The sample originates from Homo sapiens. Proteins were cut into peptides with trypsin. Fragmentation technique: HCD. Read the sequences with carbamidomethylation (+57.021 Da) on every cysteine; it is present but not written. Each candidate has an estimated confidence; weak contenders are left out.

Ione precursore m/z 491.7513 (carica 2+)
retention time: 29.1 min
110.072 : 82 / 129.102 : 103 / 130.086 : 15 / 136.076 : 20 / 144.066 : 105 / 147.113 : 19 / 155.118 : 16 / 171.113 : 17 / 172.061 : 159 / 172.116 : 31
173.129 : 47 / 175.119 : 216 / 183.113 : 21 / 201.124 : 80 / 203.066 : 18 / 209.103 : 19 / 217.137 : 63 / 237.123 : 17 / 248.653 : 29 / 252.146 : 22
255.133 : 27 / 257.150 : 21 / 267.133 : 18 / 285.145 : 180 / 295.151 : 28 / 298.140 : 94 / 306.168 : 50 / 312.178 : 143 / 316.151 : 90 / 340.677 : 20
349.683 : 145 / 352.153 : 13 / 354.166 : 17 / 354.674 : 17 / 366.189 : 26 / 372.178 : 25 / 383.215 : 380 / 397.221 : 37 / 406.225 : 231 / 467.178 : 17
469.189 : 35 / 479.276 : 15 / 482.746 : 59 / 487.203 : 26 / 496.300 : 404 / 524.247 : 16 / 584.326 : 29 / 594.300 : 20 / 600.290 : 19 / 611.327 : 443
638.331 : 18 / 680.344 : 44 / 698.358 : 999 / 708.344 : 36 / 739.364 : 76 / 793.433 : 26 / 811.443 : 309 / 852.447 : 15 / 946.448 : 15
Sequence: (+42.01)-ELSDIAHR (prob. 0.99)
Modifications: acetylation on the N-terminus
Molecular formula: C41H67N13O15
Mass error: +0.1 ppm
Explained intensity: 89%
Protein's organism: Homo sapiens
Precursor neutral mass: 981.488 Da
Peaks accounted for: y6 698.358 | y5 611.327 | y4 496.300 | y3 383.215 | y7 811.443 | y7++ 406.225 | y1 175.119 | b2 285.145 | b1 172.061 | y6++ 349.683 | y2 312.178 | a1 144.066 | internal LSD-H2O 298.140 | internal LSD 316.151 | Imm-H 110.072 | internal LS 201.124 | precursor-H2O++ 482.746 | y5++ 306.168 | internal LS-CO 173.129 | y6-H2O 680.344 | y7-H2O++ 397.221 | b4-H2O 469.189 | y4++ 248.653 | y2-NH3 295.151 | b4 487.203 | y3-NH3 366.189 | y7-H2O 793.433 | b3 372.178 | a2 257.150 | internal LS-H2O 183.113 | y6-H2O++ 340.677 | y5-NH3 594.300 | b5 600.290 | internal AH 209.103 | b2-H2O 267.133 | internal SD 203.066 | b3-H2O 354.166 | y4-NH3 479.276